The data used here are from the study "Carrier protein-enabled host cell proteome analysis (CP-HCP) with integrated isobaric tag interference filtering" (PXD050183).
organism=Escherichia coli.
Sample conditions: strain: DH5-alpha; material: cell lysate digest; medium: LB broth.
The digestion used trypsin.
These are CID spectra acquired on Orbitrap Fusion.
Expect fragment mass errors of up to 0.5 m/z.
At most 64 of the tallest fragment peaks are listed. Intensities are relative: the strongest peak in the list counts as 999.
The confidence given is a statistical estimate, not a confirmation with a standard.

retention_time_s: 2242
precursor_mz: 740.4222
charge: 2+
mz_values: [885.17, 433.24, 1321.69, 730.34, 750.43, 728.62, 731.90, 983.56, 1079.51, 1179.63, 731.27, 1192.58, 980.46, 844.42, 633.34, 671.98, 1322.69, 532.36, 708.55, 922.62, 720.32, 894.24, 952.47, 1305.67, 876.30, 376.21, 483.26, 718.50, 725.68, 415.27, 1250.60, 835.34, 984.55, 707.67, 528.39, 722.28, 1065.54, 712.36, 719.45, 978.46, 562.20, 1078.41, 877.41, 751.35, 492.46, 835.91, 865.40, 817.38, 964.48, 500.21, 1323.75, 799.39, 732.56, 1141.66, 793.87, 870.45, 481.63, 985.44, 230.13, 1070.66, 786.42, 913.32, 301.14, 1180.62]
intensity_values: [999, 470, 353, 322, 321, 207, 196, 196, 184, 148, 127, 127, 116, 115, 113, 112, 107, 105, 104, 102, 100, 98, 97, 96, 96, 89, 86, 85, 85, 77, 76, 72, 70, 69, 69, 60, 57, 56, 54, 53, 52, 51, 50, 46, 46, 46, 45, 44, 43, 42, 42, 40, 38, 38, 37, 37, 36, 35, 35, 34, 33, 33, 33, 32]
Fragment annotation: y6 = 750.43; y6^2 = 376.21; y7 = 865.40; y7^2 = 433.24; y8 = 952.47; y9 = 1065.54; y10 = 1179.63; b1 = 301.14; b2 = 415.27; b3 = 528.39; b5 = 730.34; b6 = 817.38; b7 = 980.46; b8 = 1079.51; b9 = 1192.58; b10 = 1305.67; y4-NH3 = 483.26; b5-H2O = 712.36; b6-H2O = 799.39; b5 13C = 731.27; y6 13C = 751.35; y10 13C = 1180.62
Call: [+229.1629]-ANISDSYVLLR [0.99]
Modified residues: a TMT 6/10/11-plex tag on the N-terminus; Elemental formula: C63[13C]4H111N16[15N]O20; Monoisotopic mass: 1478.8296 Da; Error: +0.2 ppm; Intensity explained: 38%; Backbone bonds with an ion: 10 of 10; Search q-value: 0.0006; Residues whose order the peaks leave open: none